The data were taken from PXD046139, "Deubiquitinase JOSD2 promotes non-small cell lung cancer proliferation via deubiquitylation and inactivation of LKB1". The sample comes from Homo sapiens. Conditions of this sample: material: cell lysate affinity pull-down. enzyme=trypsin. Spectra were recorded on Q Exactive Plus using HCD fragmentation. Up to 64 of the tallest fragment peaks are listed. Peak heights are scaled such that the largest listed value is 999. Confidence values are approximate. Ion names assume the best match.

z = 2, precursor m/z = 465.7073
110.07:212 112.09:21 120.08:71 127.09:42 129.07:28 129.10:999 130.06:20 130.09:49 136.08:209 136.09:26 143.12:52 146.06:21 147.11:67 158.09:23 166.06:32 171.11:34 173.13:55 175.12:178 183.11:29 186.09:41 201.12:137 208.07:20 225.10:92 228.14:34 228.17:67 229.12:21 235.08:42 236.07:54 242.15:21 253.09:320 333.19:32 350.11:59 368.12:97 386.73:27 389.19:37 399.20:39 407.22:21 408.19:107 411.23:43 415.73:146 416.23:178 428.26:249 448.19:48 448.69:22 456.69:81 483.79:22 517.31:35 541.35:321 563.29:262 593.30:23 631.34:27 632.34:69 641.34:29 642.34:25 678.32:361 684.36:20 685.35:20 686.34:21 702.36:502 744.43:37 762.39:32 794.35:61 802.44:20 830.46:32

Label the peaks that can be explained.
y1 175.12; y4 416.23; y5 563.29; y6 678.32; y7²⁺ 408.19; b2 253.09; b3 368.12; y1-NH3 158.09; y4-NH3 399.20; b2-H2O 235.08; b3-H2O 350.11; a2 225.10; imm. H 110.07; imm. R-NH3 112.09; imm. F 120.08

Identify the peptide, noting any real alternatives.
DHDFGPSR (99%)